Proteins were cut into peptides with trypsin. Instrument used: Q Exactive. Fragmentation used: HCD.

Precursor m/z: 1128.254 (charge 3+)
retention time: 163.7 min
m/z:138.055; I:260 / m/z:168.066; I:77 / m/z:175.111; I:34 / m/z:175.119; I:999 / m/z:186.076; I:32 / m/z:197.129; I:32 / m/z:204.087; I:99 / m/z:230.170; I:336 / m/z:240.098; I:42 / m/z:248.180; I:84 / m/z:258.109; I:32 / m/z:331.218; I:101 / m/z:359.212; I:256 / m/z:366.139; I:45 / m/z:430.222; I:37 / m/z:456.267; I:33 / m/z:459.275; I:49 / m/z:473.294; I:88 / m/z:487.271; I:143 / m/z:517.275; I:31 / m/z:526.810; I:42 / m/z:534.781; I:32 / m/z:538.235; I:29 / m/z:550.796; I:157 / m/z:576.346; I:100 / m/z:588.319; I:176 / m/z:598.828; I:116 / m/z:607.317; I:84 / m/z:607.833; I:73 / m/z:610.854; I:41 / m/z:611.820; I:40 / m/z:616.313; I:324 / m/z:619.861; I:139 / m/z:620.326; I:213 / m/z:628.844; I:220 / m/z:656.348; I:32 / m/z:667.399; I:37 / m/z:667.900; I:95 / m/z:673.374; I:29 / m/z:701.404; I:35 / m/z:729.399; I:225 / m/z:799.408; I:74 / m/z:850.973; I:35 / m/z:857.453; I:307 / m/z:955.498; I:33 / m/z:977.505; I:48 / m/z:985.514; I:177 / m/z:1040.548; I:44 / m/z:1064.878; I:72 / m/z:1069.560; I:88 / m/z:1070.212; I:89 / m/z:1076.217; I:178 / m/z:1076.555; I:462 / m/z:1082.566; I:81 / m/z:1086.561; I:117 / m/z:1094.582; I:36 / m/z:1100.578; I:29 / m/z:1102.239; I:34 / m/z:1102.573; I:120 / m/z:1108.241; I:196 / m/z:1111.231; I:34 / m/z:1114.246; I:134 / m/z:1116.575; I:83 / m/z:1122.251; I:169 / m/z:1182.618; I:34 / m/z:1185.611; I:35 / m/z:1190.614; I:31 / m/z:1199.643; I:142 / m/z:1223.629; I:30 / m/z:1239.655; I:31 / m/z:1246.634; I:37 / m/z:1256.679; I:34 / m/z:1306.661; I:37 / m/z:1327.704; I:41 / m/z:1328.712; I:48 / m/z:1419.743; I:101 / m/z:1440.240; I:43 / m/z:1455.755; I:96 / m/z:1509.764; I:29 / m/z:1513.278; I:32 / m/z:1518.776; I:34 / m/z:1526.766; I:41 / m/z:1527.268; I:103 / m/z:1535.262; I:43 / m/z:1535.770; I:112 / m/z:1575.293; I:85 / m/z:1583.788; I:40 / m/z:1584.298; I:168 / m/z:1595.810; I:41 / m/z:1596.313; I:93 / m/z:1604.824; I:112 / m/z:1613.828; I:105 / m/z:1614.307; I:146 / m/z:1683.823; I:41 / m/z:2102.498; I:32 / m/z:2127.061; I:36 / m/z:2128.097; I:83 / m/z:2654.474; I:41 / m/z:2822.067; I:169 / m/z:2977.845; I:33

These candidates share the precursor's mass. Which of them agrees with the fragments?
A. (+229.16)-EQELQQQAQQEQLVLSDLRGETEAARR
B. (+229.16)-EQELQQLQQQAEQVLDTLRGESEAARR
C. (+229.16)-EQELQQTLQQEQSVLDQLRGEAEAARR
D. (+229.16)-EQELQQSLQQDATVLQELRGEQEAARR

The answer is C.

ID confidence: 99%
Annotated peaks: y1 (175.119) | tag ion (230.170) | b3 (616.313) | b5 (857.453) | b1 (359.212) | b4 (729.399) | y11 2+ (628.844) | y11-NH3 2+ (620.326) | b6 (985.514) | a3 (588.319) | prec-H2O 3+ (1122.251) | b2 (487.271) | b8 (1199.643) | b7 (1086.561) | b26 2+ (1604.824) | b25 2+ M+1 (1527.268) | y2 (331.218) | b10 (1455.755) | b26-NH3 2+ (1596.313) | y4 (473.294) | a2 (459.275) | b9 M+1 (1328.712) | y25-NH3 2+ (1440.240) | int QE-H2O (240.098) | b9 (1327.704) | b26-H2O 2+ (1595.810) | b25 2+ (1526.766) | y8 2+ (430.222) | b16 (2127.061) | a4 (701.404) | y11 (1256.679) | b8-NH3 (1182.618) | y17-H2O 2+ (955.498) | y4-NH3 (456.267) | y6-NH3 (656.348) | int QE (258.109) | y21-H2O 2+ (1190.614) | y11-NH3 (1239.655) | y6 (673.374)